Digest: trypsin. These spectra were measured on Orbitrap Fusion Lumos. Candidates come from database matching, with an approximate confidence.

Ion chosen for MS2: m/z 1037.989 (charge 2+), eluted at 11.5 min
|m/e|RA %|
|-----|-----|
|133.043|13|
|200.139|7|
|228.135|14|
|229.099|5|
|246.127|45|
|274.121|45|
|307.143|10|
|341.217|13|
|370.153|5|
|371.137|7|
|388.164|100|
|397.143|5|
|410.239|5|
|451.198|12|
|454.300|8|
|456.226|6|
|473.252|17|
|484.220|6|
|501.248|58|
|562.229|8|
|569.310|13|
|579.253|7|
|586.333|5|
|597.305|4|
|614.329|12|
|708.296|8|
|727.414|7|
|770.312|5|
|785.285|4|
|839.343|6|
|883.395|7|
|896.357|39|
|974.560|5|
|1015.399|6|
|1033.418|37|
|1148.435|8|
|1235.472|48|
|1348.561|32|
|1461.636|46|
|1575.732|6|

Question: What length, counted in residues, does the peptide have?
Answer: 18 amino acid residues.

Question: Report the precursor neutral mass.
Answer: Multiplying (m/z − 1.00728) by 2 gives a neutral mass of 2073.963 Da.

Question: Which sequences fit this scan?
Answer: C(cam)LNLILISDHGMEQGSC(cam)K
Conf.: 99%

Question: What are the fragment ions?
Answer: 133.043 is a(1) | 200.139 is int(LN-CO) | 228.135 is int(LN) | 246.127 is a(2) | 274.121 is b(2) | 307.143 is y(2) | 341.217 is int(LNL) | 370.153 is b(3)-H2O | 371.137 is b(3)-NH3 | 388.164 is b(3) | 397.143 is int(SDHG) | 451.198 is y(4) | 454.300 is int(LNLI) | 473.252 is a(4) | 484.220 is b(4)-NH3 | 501.248 is b(4) | 562.229 is y(5)-NH3 | 579.253 is y(5) | 586.333 is a(5) | 597.305 is b(5)-NH3 | 614.329 is b(5) | 708.296 is y(6) | 727.414 is b(6) | 839.343 is y(7) | 896.357 is y(8) | 1015.399 is y(9)-H2O | 1033.418 is y(9) | 1148.435 is y(10) | 1235.472 is y(11) | 1348.561 is y(12) | 1461.636 is y(13)

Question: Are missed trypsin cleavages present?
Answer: Missed cleavages: none.